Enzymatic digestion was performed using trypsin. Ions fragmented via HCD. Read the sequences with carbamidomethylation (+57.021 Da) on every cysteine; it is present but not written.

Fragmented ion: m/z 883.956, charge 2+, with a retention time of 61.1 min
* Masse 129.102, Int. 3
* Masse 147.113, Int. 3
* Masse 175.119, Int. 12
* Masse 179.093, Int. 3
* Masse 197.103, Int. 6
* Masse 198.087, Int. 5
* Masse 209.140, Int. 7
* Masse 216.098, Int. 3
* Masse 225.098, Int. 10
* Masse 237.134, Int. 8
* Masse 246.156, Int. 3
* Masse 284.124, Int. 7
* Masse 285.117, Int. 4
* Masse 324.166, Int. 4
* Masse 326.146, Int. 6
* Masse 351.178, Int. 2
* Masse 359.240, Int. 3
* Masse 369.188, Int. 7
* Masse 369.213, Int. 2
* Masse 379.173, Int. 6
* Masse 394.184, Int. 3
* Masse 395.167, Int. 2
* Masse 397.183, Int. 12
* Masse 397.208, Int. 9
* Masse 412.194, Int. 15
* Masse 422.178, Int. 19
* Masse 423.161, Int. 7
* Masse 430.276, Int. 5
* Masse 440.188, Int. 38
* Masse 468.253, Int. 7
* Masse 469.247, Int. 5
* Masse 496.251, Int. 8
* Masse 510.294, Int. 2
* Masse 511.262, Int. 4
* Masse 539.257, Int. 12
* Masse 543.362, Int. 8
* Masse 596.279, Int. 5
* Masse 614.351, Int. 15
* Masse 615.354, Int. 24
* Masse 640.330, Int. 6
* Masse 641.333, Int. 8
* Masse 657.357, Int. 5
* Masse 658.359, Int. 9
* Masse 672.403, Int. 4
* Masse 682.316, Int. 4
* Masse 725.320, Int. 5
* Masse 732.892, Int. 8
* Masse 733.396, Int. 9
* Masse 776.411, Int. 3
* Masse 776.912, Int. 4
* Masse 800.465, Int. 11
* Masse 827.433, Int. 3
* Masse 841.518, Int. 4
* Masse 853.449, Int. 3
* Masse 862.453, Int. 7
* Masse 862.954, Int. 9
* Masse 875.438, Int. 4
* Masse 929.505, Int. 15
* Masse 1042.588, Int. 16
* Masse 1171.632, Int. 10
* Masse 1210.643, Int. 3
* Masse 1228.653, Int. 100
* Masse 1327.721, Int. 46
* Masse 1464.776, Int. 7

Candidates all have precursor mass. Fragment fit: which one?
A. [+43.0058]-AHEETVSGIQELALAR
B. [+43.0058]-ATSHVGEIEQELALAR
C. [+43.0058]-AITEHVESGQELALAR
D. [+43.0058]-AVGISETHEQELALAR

Answer: B, [+43.0058]-ATSHVGEIEQELALAR. Ion types: b and y; matched: 7 for A, 20 for B, 7 for C and 8 for D.

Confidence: 99%
Peak assignments: y11 = 1228.653; y12 = 1327.721; b4 = 440.188; b4-H2O = 422.178; y9 = 1042.588; a4 = 412.194; y8 = 929.505; y1 = 175.119; b5 = 539.257; y7 = 800.465; int SH = 225.098; y10 = 1171.632; y13++ iso1 = 733.396; y13++ = 732.892; y5 = 543.362; int HV = 237.134; int HV-CO = 209.140; y13 = 1464.776; int TSH = 326.146; int SH-CO = 197.103; y4 = 430.276; b6 = 596.279; b7 = 725.320; b2-H2O = 198.087; y14++ iso1 = 776.912; y6 = 672.403; b3-H2O = 285.117; precursor-NH3++ = 875.438; a5 = 511.262; int SHV = 324.166; y11-H2O = 1210.643; y3 = 359.240; y14++ = 776.411; b2 = 216.098; y2 = 246.156